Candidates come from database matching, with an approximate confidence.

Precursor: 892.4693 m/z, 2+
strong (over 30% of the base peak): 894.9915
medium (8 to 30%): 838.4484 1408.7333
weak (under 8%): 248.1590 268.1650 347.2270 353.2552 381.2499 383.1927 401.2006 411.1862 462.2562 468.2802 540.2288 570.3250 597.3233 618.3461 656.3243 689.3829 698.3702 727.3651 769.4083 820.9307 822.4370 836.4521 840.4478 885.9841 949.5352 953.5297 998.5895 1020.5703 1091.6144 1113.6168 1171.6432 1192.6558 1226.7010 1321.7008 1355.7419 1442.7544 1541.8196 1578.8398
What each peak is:
| m/z | ion |
|---|---|
| 411.1862 | b4-H2O |
| 540.2288 | b5-H2O |
| 998.5895 | y9 |
| 1113.6168 | y10 |
| 1226.7010 | y11 |
| 1355.7419 | y12 |
Best match: EEGIELDPELQSILAK
Posterior probability: 90%
Elemental formula: C78H130N18O29; Precursor mass error: -0.6 ppm; Bonds covered: 4 of 15; Observed mass: 1782.924 Da; Residues the ladder does not order: E1-I4, P8-K16

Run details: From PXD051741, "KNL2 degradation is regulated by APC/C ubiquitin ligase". This sample is of Arabidopsis thaliana origin. Protein cleavage by trypsin. Acquired on maXis.